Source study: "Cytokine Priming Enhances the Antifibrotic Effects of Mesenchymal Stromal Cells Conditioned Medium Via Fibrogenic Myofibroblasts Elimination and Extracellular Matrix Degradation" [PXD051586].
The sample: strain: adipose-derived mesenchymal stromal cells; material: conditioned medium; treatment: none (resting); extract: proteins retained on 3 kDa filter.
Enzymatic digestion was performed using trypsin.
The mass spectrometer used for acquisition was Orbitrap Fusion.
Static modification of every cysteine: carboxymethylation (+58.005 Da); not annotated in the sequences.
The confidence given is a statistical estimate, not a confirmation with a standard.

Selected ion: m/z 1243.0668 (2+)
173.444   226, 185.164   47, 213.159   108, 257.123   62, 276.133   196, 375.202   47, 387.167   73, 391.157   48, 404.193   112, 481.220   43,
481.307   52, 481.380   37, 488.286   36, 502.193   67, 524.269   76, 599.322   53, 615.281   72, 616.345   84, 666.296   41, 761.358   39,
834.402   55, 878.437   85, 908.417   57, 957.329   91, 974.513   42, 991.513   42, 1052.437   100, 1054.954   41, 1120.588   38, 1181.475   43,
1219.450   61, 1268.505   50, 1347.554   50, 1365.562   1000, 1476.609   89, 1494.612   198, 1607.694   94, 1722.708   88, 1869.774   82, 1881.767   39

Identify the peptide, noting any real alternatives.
{"LVFQQFDLEPSEGCFYDYVK": "99%"}

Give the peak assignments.
m/z 185.164: a2
m/z 213.159: b2
m/z 257.123: QQ internal
m/z 276.133: FQ internal
m/z 375.202: VFQ internal
m/z 391.157: QFD internal
m/z 404.193: FQQ internal
m/z 488.286: b4
m/z 524.269: y4
m/z 599.322: b5-NH3
m/z 616.345: b5
m/z 834.402: y6
m/z 878.437: b7
m/z 991.513: b8
m/z 1052.437: y8
m/z 1054.954: y17-NH3^2+
m/z 1181.475: y9
m/z 1268.505: y10
m/z 1347.554: y11-H2O
m/z 1365.562: y11
m/z 1476.609: y12-H2O
m/z 1494.612: y12
m/z 1607.694: y13
m/z 1722.708: y14
m/z 1869.774: y15

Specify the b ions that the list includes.
b2, b4, b5, b7 and b8.

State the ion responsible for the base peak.
That's y11 at m/z 1365.562, in other words the last 11 residues (PSEGCFYDYVK), charge 1+.

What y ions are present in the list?
y4, y6, y8, y9, y10, y11, y12, y13, y14 and y15.

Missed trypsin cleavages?
No missed sites.